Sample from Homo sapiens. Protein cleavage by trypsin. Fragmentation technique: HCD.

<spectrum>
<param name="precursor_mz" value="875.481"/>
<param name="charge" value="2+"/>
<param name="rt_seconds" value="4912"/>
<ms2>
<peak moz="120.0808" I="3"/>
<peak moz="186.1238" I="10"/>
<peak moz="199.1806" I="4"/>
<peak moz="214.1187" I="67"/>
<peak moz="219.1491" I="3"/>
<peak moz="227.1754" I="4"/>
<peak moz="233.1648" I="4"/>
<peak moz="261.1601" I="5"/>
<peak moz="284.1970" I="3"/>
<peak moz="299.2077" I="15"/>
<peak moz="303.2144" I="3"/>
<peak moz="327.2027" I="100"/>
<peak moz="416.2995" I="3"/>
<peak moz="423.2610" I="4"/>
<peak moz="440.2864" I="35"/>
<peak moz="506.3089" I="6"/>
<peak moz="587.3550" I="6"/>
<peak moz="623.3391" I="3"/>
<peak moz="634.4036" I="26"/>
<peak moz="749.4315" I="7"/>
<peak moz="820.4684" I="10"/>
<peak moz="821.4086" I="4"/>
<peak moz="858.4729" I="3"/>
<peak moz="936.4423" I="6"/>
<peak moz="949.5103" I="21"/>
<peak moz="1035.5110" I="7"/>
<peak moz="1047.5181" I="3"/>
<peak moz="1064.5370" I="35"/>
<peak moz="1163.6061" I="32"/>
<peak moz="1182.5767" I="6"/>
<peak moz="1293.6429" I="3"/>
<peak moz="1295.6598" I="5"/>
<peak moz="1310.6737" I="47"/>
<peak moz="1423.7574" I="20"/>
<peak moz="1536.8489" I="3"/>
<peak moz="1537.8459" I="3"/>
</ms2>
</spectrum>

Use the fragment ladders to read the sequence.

Neutral mass 1748.947 Da (precursor m/z 875.481, 2+).

Stepping through the y ions from the C-terminus, beginning from water plus a proton (19.018):
y2 303.2144: +284.1966 = a gap that fits K + R (order open)
y3 416.2995: +113.0851 = L/I
y5 634.4036: +218.1041 = a gap that fits A + F (order open)
y6 749.4315: +115.0279 = D
y7 820.4684: +71.0369 = A
y8 949.5103: +129.0419 = E
y9 1064.5370: +115.0267 = D
y10 1163.6061: +99.0691 = V
y11 1310.6737: +147.0676 = F
y12 1423.7574: +113.0837 = L/I
y13 1536.8489: +113.0915 = L/I
Mass difference, last y ion to MH+: 213.11 = a gap that fits G + R, or N + V (order open)

b series, N-terminal residue first, counted from a proton (1.007):
b2 214.1187: +213.1114 = a gap that fits G + R, or N + V (order open)
b3 327.2027: +113.0840 = L/I
b4 440.2864: +113.0837 = L/I
b5 587.3550: +147.0686 = F

From these steps alone: [213.1114]LLFVDEAD[218.1041]L[284.1966]. Mass does not tell L from I, so L stands for either.

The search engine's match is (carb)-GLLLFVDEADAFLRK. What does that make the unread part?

Gap 213.1114 -> (carb)-GL (213.111)
Gap 218.1041 -> AF (218.106)
Gap 284.1966 -> RK (284.196)
The peptide's calculated mass is 1748.946 Da.

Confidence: confident
Peak assignments: 120.0808 immonium F; 186.1238 a(2); 199.1806 int(LL-CO); 214.1187 b(2); 227.1754 int(LL); 233.1648 int(LF-CO); 261.1601 int(LF); 299.2077 a(3); 303.2144 y(2); 327.2027 b(3); 416.2995 y(3); 440.2864 b(4); 587.3550 b(5); 634.4036 y(5); 749.4315 y(6); 820.4684 y(7); 949.5103 y(8); 1047.5181 y(9)-NH3; 1064.5370 y(9); 1163.6061 y(10); 1293.6429 y(11)-NH3; 1310.6737 y(11); 1423.7574 y(12); 1536.8489 y(13); 1537.8459 y(13) 13C